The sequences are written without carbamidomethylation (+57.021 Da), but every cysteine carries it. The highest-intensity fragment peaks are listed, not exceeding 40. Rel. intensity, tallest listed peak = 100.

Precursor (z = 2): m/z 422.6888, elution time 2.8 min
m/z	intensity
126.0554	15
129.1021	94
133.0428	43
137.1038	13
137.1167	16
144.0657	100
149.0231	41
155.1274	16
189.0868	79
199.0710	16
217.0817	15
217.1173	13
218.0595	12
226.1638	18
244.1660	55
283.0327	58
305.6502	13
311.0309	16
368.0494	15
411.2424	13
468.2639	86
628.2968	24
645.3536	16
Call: DTCGANAK[+8.0142]
Est. probability: 99%
Competing matches: -
Mods: a heavy SILAC label on K8
Molecular formula: C25[13C]6H53N9[15N]2O14S
Backbone bonds with an ion: 5 of 7
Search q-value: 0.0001
Protein: Barrier-to-autointegration factor (BANF1, O75531)
Observed mass: 843.363 Da
Residues whose order the peaks leave open: D1-T2, A5-N6
Peak assignments: 133.0428 -> C(cam) immonium, 137.1167 -> y1-H2O, 155.1274 -> y1, 189.0868 -> a2, 199.0710 -> b2-H2O, 217.0817 -> b2, 226.1638 -> y2, 411.2424 -> y4, 468.2639 -> y5, 628.2968 -> y6

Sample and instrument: Sample species: Homo sapiens. Sample conditions: strain: HEK293T; material: nuclear extract pull-down; extract: mononucleosome pull-down, in-gel digest; bait: H2AK119ub1 mononucleosome and unmodified H2A mononucleosome mixed. Digest: trypsin. Instrument: Q Exactive; fragmentation: HCD.